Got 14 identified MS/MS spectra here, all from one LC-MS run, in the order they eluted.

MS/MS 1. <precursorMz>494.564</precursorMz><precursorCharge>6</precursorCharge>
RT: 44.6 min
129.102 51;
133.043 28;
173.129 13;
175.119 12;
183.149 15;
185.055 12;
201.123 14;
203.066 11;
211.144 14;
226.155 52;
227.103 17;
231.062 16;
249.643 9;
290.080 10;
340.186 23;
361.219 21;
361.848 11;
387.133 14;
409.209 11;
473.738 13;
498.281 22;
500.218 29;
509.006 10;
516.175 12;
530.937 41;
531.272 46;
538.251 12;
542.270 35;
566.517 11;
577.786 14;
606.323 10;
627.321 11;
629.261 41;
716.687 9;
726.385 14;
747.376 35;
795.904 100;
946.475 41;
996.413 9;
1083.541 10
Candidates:
1. LPEC(+57.02)EADDGC(+57.02)PKPPEIAHGYVEHSVR (0.99)
Modifications: carbamidomethylation on C4 and carbamidomethylation on C10
Theoretical neutral mass: 2961.3385 Da
Bonds covered: 15 of 25
Ions assigned:
- y1, 175.119
- y3, 361.219
- y4, 498.281
- y4 2+, 249.643
- y5, 627.321
- y6, 726.385
- y8, 946.475
- y8 2+, 473.738
- y9, 1083.541
- y9 2+, 542.270
- y9 3+, 361.848
- y10 2+, 577.786
- y13 2+, 747.376
- y14 2+, 795.904
- y14 3+, 530.937
- y19 3+, 716.687
- b2, 211.144
- b3, 340.186
- b4, 500.218
- b5, 629.261
- a2, 183.149
- int DD-CO, 203.066
- int PK, 226.155
- int PE, 227.103
- int DD, 231.062
- int EC(+57.02), 290.080
- int PEC(+57.02), 387.133
- int PEC(+57.02)E, 516.175
- Imm-C(cam), 133.043
- y14 3+ M+1, 531.272

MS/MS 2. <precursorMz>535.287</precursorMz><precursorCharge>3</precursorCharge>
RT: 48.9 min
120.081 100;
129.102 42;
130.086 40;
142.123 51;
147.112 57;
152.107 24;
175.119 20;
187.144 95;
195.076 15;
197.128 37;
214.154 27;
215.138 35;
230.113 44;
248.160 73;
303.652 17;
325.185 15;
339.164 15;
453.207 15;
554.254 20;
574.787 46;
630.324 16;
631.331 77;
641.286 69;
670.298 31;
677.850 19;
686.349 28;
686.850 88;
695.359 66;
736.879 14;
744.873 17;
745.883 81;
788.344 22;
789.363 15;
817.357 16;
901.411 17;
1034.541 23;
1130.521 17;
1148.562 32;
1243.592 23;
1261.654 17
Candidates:
1. LTQLNLDRC(+57.02)ELTK (0.99)
Modifications: carbamidomethylation on C9
Theoretical neutral mass: 1602.8399 Da
Bonds covered: 6 of 12
Ions assigned:
- y1, 147.112
- y2, 248.160
- y9, 1148.562
- y9 2+, 574.787
- y10, 1261.654
- y10 2+, 631.331
- y11 2+, 695.359
- y12 2+, 745.883
- b2, 215.138
- y1-H2O, 129.102
- y1-NH3, 130.086
- y11-H2O 2+, 686.349
- y11-NH3 2+, 686.850
- y12-H2O 2+, 736.879
- b2-H2O, 197.128
- b3-H2O, 325.185
- a2, 187.144
- int TQ, 230.113

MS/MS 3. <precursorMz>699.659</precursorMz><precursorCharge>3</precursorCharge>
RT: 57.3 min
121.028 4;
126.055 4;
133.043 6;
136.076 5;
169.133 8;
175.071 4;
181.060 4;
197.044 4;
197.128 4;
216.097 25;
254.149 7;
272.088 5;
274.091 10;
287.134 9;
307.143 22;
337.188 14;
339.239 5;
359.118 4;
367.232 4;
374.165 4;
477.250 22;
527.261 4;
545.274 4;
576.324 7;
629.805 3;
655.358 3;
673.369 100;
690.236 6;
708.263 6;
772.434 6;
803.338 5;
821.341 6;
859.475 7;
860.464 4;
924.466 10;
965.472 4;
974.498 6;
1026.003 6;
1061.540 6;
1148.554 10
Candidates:
1. SQASSC(+57.02)SLQSSDSVPVGLC(+57.02)K (0.99)
Modifications: carbamidomethylation on C6 and carbamidomethylation on C19
Theoretical neutral mass: 2095.9514 Da
Bonds covered: 14 of 19
Ions assigned:
- y2, 307.143
- y4, 477.250
- y5, 576.324
- y6, 673.369
- y6 2+, 337.188
- y7, 772.434
- y8, 859.475
- y9, 974.498
- y10, 1061.540
- y11, 1148.554
- b2, 216.097
- b3, 287.134
- b4, 374.165
- b7, 708.263
- b8, 821.341
- y12-H2O 2+, 629.805
- b8-H2O, 803.338
- int VP-CO, 169.133
- int SS, 175.071
- int VP, 197.128
- int PVG, 254.149
- int PVGL, 367.232
- int PVGLC(+57.02), 527.261
- Imm-C(cam), 133.043

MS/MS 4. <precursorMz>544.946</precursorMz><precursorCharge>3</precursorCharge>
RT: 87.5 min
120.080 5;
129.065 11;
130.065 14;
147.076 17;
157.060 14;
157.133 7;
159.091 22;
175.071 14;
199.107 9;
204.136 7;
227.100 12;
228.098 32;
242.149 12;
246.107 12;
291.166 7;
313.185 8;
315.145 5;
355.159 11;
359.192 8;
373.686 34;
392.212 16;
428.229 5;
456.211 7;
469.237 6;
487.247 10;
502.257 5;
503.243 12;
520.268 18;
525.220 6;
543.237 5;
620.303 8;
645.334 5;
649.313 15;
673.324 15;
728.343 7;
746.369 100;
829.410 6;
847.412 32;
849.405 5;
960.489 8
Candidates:
1. SSALQWLTPEQTSGK (0.99)
Modifications: none
Theoretical neutral mass: 1631.8155 Da
Bonds covered: 12 of 14
Ions assigned:
- y2, 204.136
- y3, 291.166
- y4, 392.212
- y5, 520.268
- y6, 649.313
- y7, 746.369
- y7 2+, 373.686
- y8, 847.412
- y9, 960.489
- b2, 175.071
- b3, 246.107
- b4, 359.192
- b5, 487.247
- b6, 673.324
- y5-H2O, 502.257
- y5-NH3, 503.243
- y7-H2O, 728.343
- y8-H2O, 829.410
- b2-H2O, 157.060
- b3-H2O, 228.098
- b5-H2O, 469.237
- a2, 147.076
- a6, 645.334
- int TP, 199.107
- int PE, 227.100
- int LQ, 242.149
- int ALQ, 313.185
- int QW, 315.145
- int PEQ, 355.159
- int LQW, 428.229
- int PEQTS, 543.237
- Imm-W, 159.091

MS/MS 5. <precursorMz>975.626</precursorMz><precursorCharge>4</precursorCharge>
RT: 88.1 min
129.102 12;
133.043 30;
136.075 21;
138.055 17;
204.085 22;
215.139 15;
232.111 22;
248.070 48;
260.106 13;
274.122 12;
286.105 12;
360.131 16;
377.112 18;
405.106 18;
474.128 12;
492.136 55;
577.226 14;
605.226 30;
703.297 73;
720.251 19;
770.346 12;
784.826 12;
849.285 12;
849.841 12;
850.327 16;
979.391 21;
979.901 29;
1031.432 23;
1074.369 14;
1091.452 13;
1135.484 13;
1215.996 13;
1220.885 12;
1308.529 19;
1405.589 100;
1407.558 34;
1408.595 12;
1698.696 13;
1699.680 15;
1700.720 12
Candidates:
1. SC(+57.02)EDIDEC(+57.02)SENM(+15.99)C(+57.02)AQLC(+57.02)VNYPGGYTC(+57.02)YC(+57.02)DGKK (0.90)
Modifications: carbamidomethylation on C2, carbamidomethylation on C8, oxidation on M12, carbamidomethylation on C13, carbamidomethylation on C17, carbamidomethylation on C26 and carbamidomethylation on C28
Theoretical neutral mass: 3898.4654 Da
Bonds covered: 11 of 31
Ions assigned:
- y6, 770.346
- y8, 1031.432
- y11, 1308.529
- y12, 1405.589
- y12 2+, 703.297
- y13 2+, 784.826
- b2, 248.070
- b3, 377.112
- b4, 492.136
- b5, 605.226
- b6, 720.251
- b7, 849.285
- y1-H2O, 129.102
- b4-H2O, 474.128
- a5, 577.226
- int C(+57.02)V-CO, 232.111
- int C(+57.02)V, 260.106
- int LC(+57.02), 274.122
- int C(+57.02)AQ, 360.131
- int C(+57.02)ED, 405.106
- Imm-C(cam), 133.043
- Imm-Y, 136.075

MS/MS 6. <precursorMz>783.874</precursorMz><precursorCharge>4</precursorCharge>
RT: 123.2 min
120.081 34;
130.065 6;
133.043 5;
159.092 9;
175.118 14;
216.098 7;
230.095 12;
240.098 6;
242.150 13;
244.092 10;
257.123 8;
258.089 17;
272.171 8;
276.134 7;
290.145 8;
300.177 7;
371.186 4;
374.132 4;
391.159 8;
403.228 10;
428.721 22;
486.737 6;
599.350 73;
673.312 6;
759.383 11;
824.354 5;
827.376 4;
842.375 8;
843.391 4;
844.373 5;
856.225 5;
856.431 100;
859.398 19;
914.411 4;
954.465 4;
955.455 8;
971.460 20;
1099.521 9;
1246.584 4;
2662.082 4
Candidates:
1. LQETSNWLLSQQQADGSFQDPC(+57.02)PVLDR (0.99)
Modifications: carbamidomethylation on C22
Theoretical neutral mass: 3131.4618 Da
Bonds covered: 12 of 26
Ions assigned:
- y1, 175.118
- y2, 290.145
- y3, 403.228
- y5, 599.350
- y5 2+, 300.177
- y6, 759.383
- y7, 856.431
- y7 2+, 428.721
- y8, 971.460
- y9, 1099.521
- y10, 1246.584
- b2, 242.150
- b6, 673.312
- b7, 859.398
- y15-NH3 2+, 844.373
- b8-H2O, 954.465
- b8-NH3, 955.455
- int SQ, 216.098
- int PC(+57.02)-CO, 230.095
- int QD, 244.092
- int QQ, 257.123
- int PC(+57.02), 258.089
- int FQ, 276.134
- int FQD, 391.159
- Imm-F, 120.081
- Imm-C(cam), 133.043
- Imm-W, 159.092

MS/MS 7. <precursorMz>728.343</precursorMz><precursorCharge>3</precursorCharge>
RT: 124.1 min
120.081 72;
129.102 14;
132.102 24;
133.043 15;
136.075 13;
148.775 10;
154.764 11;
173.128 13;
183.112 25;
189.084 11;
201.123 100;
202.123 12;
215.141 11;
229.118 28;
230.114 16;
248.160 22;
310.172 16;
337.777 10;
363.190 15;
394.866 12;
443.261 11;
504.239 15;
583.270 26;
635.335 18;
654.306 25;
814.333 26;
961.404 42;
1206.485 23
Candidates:
1. LSSSFIITQNMFC(+57.02)AGYDTK (0.99)
Modifications: carbamidomethylation on C13
Theoretical neutral mass: 2182.0075 Da
Bonds covered: 9 of 18
Ions assigned:
- y2, 248.160
- y3, 363.190
- y5, 583.270
- y6, 654.306
- y7, 814.333
- y8, 961.404
- y10, 1206.485
- b2, 201.123
- b6, 635.335
- y1-H2O, 129.102
- b2-H2O, 183.112
- b5-H2O, 504.239
- a2, 173.128
- int TQ, 230.114
- Imm-F, 120.081
- Imm-C(cam), 133.043
- Imm-Y, 136.075

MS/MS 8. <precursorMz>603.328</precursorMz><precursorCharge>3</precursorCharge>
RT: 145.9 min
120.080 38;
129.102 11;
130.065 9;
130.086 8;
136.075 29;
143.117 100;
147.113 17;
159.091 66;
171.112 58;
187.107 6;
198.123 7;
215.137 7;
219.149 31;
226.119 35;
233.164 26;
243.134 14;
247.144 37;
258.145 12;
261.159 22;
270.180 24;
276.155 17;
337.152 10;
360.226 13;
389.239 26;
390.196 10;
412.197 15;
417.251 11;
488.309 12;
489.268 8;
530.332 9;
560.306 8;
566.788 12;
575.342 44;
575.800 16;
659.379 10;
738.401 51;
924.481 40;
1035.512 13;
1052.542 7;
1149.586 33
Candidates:
1. AVVFLEPQWYSVLEK (0.99)
Modifications: none
Theoretical neutral mass: 1806.9556 Da
Bonds covered: 13 of 14
Ions assigned:
- y1, 147.113
- y2, 276.155
- y3, 389.239
- y4, 488.309
- y5, 575.342
- y6, 738.401
- y7, 924.481
- y8, 1052.542
- y9, 1149.586
- b2, 171.112
- b3, 270.180
- b4, 417.251
- b5, 530.332
- b6, 659.379
- y1-H2O, 129.102
- y1-NH3, 130.086
- y2-H2O, 258.145
- y8-NH3, 1035.512
- y9-NH3 2+, 566.788
- a2, 143.117
- int SV, 187.107
- int PQ-CO, 198.123
- int LE-CO, 215.137
- int VF-CO, 219.149
- int PQ, 226.119
- int FL-CO, 233.164
- int LE, 243.134
- int VF, 247.144
- int FL, 261.159
- int VFL, 360.226
- int PQW, 412.197
- int VFLE, 489.268
- Imm-F, 120.080
- Imm-Y, 136.075
- Imm-W, 159.091

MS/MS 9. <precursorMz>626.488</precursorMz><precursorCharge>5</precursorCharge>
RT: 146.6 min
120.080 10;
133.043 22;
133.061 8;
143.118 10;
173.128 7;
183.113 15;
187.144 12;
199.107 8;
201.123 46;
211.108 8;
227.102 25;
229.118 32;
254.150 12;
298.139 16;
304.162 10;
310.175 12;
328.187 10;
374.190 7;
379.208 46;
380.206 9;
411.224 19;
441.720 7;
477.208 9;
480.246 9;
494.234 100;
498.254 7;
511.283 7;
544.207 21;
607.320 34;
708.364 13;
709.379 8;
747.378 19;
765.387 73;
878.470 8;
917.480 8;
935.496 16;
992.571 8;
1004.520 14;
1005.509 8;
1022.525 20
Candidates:
1. EVVTSEDGSDC(+57.02)PEAMDLGTLSGIGTLDGFR (0.90)
Modifications: carbamidomethylation on C11
Theoretical neutral mass: 3127.3962 Da
Bonds covered: 10 of 29
Ions assigned:
- y3, 379.208
- y4, 494.234
- y5, 607.320
- y5 2+, 304.162
- y6, 708.364
- y7, 765.387
- y8, 878.470
- y9, 935.496
- y10, 1022.525
- b2, 229.118
- b3, 328.187
- y4-NH3, 477.208
- y7-H2O, 747.378
- y7-H2O 2+, 374.190
- y9-H2O, 917.480
- y10-H2O, 1004.520
- y10-NH3, 1005.509
- b2-H2O, 211.108
- b3-H2O, 310.175
- b4-H2O, 411.224
- b5-H2O, 498.254
- a2, 201.123
- int PE-CO, 199.107
- int PE, 227.102
- int PEA, 298.139
- int PEAMD, 544.207
- Imm-F, 120.080
- Imm-C(cam), 133.043

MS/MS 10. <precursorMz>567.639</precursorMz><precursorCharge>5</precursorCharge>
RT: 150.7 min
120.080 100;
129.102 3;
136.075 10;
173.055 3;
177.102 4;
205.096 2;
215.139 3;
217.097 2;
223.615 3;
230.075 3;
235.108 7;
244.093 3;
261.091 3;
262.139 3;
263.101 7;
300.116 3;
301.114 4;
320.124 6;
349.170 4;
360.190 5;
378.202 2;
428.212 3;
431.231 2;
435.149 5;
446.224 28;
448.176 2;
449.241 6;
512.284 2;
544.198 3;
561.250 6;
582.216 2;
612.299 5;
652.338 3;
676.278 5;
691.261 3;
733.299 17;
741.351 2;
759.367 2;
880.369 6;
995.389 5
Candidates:
1. LTYAYFAGGDAGDAFDGFDFGDDPSDK (0.99)
Modifications: none
Theoretical neutral mass: 2833.1668 Da
Bonds covered: 13 of 26
Ions assigned:
- y2, 262.139
- y3, 349.170
- y4, 446.224
- y4 2+, 223.615
- y5, 561.250
- y6, 676.278
- y7, 733.299
- y8, 880.369
- y9, 995.389
- b2, 215.139
- b3, 378.202
- b4, 449.241
- b5, 612.299
- b6, 759.367
- y1-H2O, 129.102
- y4-H2O, 428.212
- b3-H2O, 360.190
- b4-H2O, 431.231
- b6-H2O, 741.351
- int GD, 173.055
- int GF-CO, 177.102
- int GF, 205.096
- int GGD, 230.075
- int YA, 235.108
- int GDA, 244.093
- int FD, 263.101
- int DPS, 300.116
- int AGGD, 301.114
- int FDG, 320.124
- int DGFD, 435.149
- Imm-F, 120.080
- Imm-Y, 136.075

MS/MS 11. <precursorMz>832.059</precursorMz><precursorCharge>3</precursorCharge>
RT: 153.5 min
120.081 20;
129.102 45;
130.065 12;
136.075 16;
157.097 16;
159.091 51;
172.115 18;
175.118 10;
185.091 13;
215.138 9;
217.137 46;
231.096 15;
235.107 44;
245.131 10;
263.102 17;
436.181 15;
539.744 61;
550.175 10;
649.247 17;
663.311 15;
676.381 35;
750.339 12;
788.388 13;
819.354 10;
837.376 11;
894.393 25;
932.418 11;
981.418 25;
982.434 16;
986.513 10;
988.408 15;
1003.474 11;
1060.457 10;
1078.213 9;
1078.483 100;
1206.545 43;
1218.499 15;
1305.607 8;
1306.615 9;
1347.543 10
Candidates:
1. DFDDGVLGLAWVGAPSGSSGGIC(+57.02)EK (0.99)
Modifications: carbamidomethylation on C23
Theoretical neutral mass: 2493.1482 Da
Bonds covered: 15 of 24
Ions assigned:
- y3, 436.181
- y6, 663.311
- y7, 750.339
- y8, 837.376
- y9, 894.393
- y10, 981.418
- y11, 1078.483
- y11 2+, 539.744
- y13, 1206.545
- y14, 1305.607
- b2, 263.102
- b5, 550.175
- b6, 649.247
- b8, 819.354
- b9, 932.418
- b10, 1003.474
- y1-H2O, 129.102
- y11-H2O, 1060.457
- a2, 235.107
- int GV, 157.097
- int PS, 185.091
- Imm-F, 120.081
- Imm-W, 159.091
- y14 M+1, 1306.615

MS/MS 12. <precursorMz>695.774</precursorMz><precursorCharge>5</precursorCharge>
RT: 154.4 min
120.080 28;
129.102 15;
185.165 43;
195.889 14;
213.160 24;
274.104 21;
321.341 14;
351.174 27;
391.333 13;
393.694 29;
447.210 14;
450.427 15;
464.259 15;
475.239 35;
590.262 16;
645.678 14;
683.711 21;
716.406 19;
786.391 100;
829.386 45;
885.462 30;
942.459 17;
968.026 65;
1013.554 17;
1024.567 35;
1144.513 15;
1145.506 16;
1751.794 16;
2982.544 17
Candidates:
1. VNHLYSDLSDALVIFQLYEKIKVPVDWNR (0.90)
Modifications: none
Theoretical neutral mass: 3473.8347 Da
Bonds covered: 13 of 28
Ions assigned:
- y3, 475.239
- y4, 590.262
- y6, 786.391
- y6 2+, 393.694
- y7, 885.462
- y8, 1013.554
- y15 2+, 968.026
- y15 3+, 645.678
- y16 2+, 1024.567
- y17 3+, 716.406
- b3, 351.174
- b4, 464.259
- b7, 829.386
- b8, 942.459
- b10, 1144.513
- b26-H2O, 2982.544
- int LV-CO, 185.165
- int LV, 213.160
- int SDA, 274.104
- Imm-F, 120.080
- b10 M+1, 1145.506

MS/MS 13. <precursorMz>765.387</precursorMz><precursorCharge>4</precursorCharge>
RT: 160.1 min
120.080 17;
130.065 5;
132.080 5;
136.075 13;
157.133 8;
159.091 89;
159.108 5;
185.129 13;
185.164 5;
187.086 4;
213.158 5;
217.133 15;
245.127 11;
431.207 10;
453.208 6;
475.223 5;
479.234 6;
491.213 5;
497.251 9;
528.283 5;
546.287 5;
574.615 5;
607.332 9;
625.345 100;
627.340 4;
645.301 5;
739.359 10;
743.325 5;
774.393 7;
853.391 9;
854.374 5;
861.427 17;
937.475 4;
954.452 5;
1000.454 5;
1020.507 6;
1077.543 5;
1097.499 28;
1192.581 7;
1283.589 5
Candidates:
1. LAVFDLDYTLWPFWVDTHVDPPFHK (0.90)
Modifications: none
Theoretical neutral mass: 3057.5065 Da
Bonds covered: 11 of 24
Ions assigned:
- y4, 528.283
- y5, 625.345
- y9, 1077.543
- y10, 1192.581
- y12 2+, 739.359
- y14 2+, 861.427
- y14 3+, 574.615
- y15 2+, 954.452
- b2, 185.129
- b5, 546.287
- b7, 774.393
- b8, 937.475
- b9-H2O, 1020.507
- a2, 157.133
- int PF-CO, 217.133
- int PF, 245.127
- int WPF, 431.207
- int VDTH, 453.208
- int PPFH, 479.234
- int FDLD, 491.213
- int PFWVD, 645.301
- Imm-F, 120.080
- Imm-Y, 136.075
- Imm-W, 159.091

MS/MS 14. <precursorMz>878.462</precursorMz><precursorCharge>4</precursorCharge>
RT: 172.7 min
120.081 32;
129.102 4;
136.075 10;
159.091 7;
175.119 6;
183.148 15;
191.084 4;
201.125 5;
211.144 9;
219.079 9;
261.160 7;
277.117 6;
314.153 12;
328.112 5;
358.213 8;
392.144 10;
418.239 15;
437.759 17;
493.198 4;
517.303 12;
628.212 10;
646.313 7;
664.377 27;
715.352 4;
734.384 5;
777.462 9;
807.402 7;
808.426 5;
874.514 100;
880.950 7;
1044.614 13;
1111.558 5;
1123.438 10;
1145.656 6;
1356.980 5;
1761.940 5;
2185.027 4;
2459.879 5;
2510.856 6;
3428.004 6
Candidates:
1. MSLSSFSVNRPFLFFIFEDTTGLPLFVGSVR (0.90)
Modifications: none
Theoretical neutral mass: 3509.8057 Da
Bonds covered: 11 of 30
Ions assigned:
- y1, 175.119
- y4, 418.239
- y5, 517.303
- y6, 664.377
- y7, 777.462
- y8, 874.514
- y8 2+, 437.759
- y10, 1044.614
- y11, 1145.656
- b2, 219.079
- b14 2+, 807.402
- b15 2+, 880.950
- b3-H2O, 314.153
- a2, 191.084
- int LP-CO, 183.148
- int LP, 211.144
- int FL, 261.160
- int FE, 277.117
- int PFL, 358.213
- int FED, 392.144
- Imm-F, 120.081

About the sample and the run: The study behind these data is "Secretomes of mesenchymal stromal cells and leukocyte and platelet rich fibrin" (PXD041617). The sample was prepared from Homo sapiens. The study compares the secreted proteome of human bone marrow mesenchymal stromal cells with that of leukocyte- and platelet-rich fibrin, an established growth-factor therapy, in the context of wound healing and regeneration. Conditioned media from three donors per group were analysed by label-free quantitative proteomics, with an additional pooled sample per group. Conditioned media (48 h supplement-free culture or L-PRF), 3 kDa ultrafiltration, BCA assay, 10 µg protein trypsin digested; 0.5 µg peptides on Ultimate 3000 nano-LC with Orbitrap Exploris 480, label-free quantitation. The sample: material: L-PRF conditioned medium; extract: conditioned medium, 3 kDa ultrafiltration. Peptides were produced with trypsin as the protease. Fragmentation was carried out by HCD.